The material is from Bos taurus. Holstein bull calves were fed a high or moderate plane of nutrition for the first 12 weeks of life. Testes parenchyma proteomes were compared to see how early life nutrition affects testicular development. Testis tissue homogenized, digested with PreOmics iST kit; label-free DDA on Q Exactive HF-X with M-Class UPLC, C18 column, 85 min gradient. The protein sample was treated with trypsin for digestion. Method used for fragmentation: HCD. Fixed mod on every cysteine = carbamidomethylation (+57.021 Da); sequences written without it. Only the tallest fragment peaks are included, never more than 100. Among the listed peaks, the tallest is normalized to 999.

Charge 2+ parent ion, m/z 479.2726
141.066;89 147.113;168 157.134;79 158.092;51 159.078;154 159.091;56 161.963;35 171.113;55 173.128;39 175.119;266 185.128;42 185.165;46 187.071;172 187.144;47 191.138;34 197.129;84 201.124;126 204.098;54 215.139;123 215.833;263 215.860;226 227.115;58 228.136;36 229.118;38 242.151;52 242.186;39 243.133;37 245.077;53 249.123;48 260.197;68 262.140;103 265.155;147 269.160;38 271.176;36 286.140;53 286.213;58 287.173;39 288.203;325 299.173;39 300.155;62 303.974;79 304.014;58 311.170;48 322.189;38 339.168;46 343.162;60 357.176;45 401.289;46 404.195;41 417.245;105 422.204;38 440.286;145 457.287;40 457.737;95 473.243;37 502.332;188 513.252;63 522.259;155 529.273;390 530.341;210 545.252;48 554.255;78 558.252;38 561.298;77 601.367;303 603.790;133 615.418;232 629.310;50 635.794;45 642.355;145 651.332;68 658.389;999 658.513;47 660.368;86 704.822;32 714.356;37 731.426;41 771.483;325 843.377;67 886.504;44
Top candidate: ADLGALELR
Probability correct: 99%
Mass error: +1.6 ppm
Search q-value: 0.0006
Taxon: Bos taurus
Neutral mass: 956.531 Da
Identified fragments: 175.12 -> y1 +R, 288.20 -> y2 +L, 417.25 -> y3 +E, 601.37 -> y5 +AL, 658.39 -> y6 +G, 886.50 -> y8 +DL, 187.07 -> b2 +AD, 300.16 -> b3 +L, 357.18 -> b4 +G, 158.09 -> y1-NH3, 271.18 -> y2-NH3, 339.17 -> b4-H2O, 159.08 -> a2, 242.15 -> internal-LGA, 286.14 -> internal-DLG